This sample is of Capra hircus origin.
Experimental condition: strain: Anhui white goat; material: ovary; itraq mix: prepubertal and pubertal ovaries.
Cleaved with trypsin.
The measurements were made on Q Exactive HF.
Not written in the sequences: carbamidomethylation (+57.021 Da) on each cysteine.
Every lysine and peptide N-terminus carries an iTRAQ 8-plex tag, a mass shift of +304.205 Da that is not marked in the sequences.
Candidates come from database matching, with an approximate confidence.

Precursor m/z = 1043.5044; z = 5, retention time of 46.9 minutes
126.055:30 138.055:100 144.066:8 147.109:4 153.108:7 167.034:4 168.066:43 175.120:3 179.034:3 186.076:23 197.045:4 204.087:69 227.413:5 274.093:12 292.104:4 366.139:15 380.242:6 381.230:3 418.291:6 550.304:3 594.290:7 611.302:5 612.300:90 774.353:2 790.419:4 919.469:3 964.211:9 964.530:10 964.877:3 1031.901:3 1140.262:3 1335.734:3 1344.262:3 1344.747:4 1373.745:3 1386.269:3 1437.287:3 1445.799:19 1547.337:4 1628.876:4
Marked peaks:
m/z 138.06: HexNAc fragment oxonium
m/z 144.07: HexNAc fragment oxonium
m/z 168.07: HexNAc-2H2O oxonium
m/z 175.12: y1
m/z 186.08: HexNAc-H2O oxonium
m/z 204.09: HexNAc oxonium
m/z 366.14: HexHexNAc oxonium
m/z 418.29: b1
m/z 790.42: b4
m/z 919.47: b5
m/z 964.21: Y1+++
m/z 1031.90: Y2+++
m/z 1344.26: Y0++
m/z 1373.75: b9
m/z 1445.80: Y1++
m/z 1547.34: Y2++
Candidates:
1. IQEDEILLDKNITEHIR, glycosylated (about 2524 Da of glycan, composition uncertain), taking the precursor as the M+2 isotope peak [90%]
Observed mass: 5212.486 Da